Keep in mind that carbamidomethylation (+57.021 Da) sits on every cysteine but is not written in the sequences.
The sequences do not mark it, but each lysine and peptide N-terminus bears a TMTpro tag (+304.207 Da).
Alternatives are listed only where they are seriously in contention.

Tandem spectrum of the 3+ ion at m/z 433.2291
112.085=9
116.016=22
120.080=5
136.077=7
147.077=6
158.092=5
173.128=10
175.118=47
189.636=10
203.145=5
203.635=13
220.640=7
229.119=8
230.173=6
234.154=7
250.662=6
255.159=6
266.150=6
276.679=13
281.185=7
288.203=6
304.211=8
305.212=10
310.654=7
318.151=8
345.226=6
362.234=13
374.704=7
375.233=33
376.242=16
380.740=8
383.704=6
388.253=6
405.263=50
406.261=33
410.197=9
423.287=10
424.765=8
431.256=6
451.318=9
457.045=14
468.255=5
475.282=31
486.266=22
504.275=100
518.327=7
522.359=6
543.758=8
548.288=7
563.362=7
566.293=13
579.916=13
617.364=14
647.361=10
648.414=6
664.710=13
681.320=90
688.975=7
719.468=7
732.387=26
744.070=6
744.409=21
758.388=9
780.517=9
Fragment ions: y1+ at 175.118; y2+ at 288.203; y3+ at 375.233; y4+ at 504.275; y5+ at 617.364; y6+ at 732.387; b1+ at 406.261; b2+ at 566.293; b3+ at 681.320; y1-NH3+ at 158.092; y4-H2O+ at 486.266; b2-H2O+ at 548.288; int DL at 229.119; intact tag at 305.212
Ranked matches:
* TCDLESLR (0.99)
Modified residues: only the fixed ones
Theoretical neutral mass: 1296.6668 Da
Error: -1.1 ppm
Backbone bonds with an ion: 7 of 7
Species: Homo sapiens
Termini: one end was not made by the enzyme
Order taken from the database: none

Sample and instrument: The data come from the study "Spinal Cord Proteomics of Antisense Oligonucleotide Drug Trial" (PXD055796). The sample was prepared from Homo sapiens. Conditions of this sample: run type: fraction series; material: spinal cord tissue; extract: high-pH reversed-phase peptide fraction; fraction: 49. Proteolysis: trypsin. Recorded with HCD fragmentation (instrument: Orbitrap Astral).